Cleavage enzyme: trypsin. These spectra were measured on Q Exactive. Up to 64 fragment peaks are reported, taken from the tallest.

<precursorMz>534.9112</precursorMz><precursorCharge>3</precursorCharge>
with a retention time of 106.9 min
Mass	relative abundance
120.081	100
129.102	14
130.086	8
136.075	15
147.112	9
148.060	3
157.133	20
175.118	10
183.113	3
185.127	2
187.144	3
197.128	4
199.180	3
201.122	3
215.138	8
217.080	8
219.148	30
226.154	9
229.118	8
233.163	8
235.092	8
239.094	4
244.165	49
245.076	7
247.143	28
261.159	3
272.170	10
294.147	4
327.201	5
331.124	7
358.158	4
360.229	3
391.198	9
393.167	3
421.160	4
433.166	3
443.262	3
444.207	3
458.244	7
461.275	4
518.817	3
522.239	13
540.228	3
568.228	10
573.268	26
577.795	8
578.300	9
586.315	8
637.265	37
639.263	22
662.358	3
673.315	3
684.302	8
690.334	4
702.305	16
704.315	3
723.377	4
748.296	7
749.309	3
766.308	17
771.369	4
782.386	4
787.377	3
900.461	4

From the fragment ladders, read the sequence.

In neutral form, the 3+ precursor at m/z 534.9112 has a mass of 1601.712 Da.

Reading the y ions from the C-terminus, with water plus a proton (19.018) as the start:
y1 147.112: +128.094 = K
y2 244.165: +97.053 = P
y3 391.198: +147.033 = M(+15.99)
y4 522.239: +131.041 = M
y5 637.265: +115.026 = D
y6 766.308: +129.043 = E
From the end of the y ladder to the whole peptide (MH+): 836.41 = unidentified residues

b series, N-terminal end first, starting from the mass of a proton (1.007):
b2 247.143: +246.136 = perhaps F + V (order unknown)
b3 360.229: +113.086 = L/I
b4 461.275: +101.046 = T

Joining the ladders at b 461.275 and y 766.308: 376.14 = unidentified residues

These singly charged ions give only part of the sequence: [246.136]LT[376.14]EDMM[Oxidation]PK. L = Leu or Ile.

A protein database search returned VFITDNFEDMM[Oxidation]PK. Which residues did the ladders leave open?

Gap 246.136 -> VF (246.137)
Gap 376.14 -> DNF (376.138)
Peptide mass: 1601.711 Da (calculated).

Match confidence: 95%
Explained peaks:
- 147.11: y1 +K
- 244.17: y2 +P
- 391.20: y3 +M[Oxidation]
- 522.24: y4 +M
- 637.27: y5 +D
- 766.31: y6 +E
- 247.14: b2 +VF
- 360.23: b3 +I
- 461.28: b4 +T
- 129.10: y1-H2O
- 130.09: y1-NH3
- 226.15: y2-H2O
- 327.20: y3-CH4SO
- 458.24: y4-CH4SO
- 573.27: y5-CH4SO
- 702.31: y6-CH4SO
- 748.30: y6-H2O
- 443.26: b4-H2O
- 673.32: b6-NH3
- 219.15: a2
- 187.14: int. IT-CO
- 197.13: int. IT-H2O
- 215.14: int. IT
- 217.08: int. TD
- 233.16: int. FI-CO
- 245.08: int. ED
- 261.16: int. FI
- 331.12: int. TDN
- 444.21: int. ITDN
- 120.08: immonium F